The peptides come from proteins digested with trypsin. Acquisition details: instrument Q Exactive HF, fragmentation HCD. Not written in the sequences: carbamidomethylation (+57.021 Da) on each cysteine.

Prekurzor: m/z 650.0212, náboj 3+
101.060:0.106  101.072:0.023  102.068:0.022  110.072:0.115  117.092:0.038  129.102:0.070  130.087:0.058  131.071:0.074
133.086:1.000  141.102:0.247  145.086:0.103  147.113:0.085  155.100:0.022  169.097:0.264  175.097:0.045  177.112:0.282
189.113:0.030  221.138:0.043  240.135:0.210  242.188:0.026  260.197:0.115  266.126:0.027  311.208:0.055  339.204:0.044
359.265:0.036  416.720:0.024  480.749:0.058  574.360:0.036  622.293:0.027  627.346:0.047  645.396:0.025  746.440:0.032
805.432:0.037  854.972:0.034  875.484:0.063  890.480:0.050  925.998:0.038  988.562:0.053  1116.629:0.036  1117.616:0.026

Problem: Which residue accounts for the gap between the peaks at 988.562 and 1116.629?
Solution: It works out to 128.067, which fits glutamine (Q) (residue mass 128.059).

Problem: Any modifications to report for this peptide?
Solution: Negative.

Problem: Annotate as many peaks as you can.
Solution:
101.072: immonium Q
110.072: immonium H
129.102: y1-H2O+
130.087: y1-NH3+
141.102: a2+
147.113: y1+
169.097: b2+
240.135: b3+
242.188: y2-H2O+
260.197: y2+
266.126: HQ internal
311.208: a4+
339.204: b4+
359.265: y3+
416.720: b9++
480.749: b10++
574.360: y6+
627.346: y12++
645.396: y7+
746.440: y8+
805.432: y16++
854.972: y17++
875.484: y9+
890.480: y18++
925.998: y19++
988.562: y10+
1116.629: y11+

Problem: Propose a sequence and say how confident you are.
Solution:
#1 PAAVEGGLHQIETASGAVLK: 0.99

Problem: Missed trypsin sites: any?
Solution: It has none.

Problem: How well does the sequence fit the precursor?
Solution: Expected m/z 650.0215; deviation -0.4 ppm.

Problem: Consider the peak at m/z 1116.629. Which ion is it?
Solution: What appears at m/z 1116.629 is y11+, namely the last 11 residues (QIETASGAVLK), charge 1+.

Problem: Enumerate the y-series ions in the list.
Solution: y1, y2, y3, y6, y7, y8, y9, y10, y11, y12, y16, y17, y18 and y19.